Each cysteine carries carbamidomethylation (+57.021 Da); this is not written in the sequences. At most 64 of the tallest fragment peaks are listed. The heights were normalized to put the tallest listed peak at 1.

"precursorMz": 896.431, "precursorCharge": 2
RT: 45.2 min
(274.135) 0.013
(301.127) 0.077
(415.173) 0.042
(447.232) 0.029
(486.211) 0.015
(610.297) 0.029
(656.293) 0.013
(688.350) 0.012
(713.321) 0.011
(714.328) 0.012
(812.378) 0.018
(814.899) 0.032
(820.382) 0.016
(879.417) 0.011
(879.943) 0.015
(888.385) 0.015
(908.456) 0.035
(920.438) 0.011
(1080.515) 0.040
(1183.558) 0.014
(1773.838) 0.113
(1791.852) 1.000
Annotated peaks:
mz,ion
447.232,y(4)
610.297,y(5)
908.456,y(8)
814.899,y(15)++
301.127,b(2)
415.173,b(3)
486.211,b(4)
1791.852,p
Top candidate: YHNANLGNANIYSANR
How sure: high
PTMs: none | Molecular formula: C76H114N26O25 | Theoretical neutral mass: 1790.8448 Da | Backbone bonds with an ion: 7 of 15 | Observed mass: 1790.847 Da | Peptide ends: one end was not made by the enzyme | Stretches of unproven order: N5-N8, A9-I11, S13-R16

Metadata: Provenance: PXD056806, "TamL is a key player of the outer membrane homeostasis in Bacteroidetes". The sample is from Flavobacterium johnsoniae. The digestion used trypsin. Instrument used: timsTOF Pro.